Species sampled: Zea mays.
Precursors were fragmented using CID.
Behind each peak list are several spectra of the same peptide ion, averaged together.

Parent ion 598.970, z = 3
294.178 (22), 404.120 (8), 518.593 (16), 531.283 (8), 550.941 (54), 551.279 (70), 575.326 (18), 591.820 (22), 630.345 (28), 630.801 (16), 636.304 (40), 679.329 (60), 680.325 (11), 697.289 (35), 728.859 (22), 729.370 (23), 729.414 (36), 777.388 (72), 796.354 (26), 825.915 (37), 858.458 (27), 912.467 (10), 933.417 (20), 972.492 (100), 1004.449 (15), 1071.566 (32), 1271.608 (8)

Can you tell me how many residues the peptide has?
A total of 17 residues.

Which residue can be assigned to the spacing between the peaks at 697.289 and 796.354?
Observed difference: 99.065. Matching residue: valine (V). Residue mass: 99.068.

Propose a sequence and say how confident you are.
GSPPGKPAVAHVC(+57.02)QDFK
Conf.: very strong

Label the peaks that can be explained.
777.388: y14++
551.279: y15+++ iso1
550.941: y15+++
636.304: y11++
825.915: y15++
697.289: y5
796.354: y6
729.370: y13++ iso1
728.859: y13++
294.178: y2
933.417: y7
575.326: internal PAVAHV
518.593: y14+++
1004.449: y8
404.120: internal C(+57.02)QD
1271.608: y11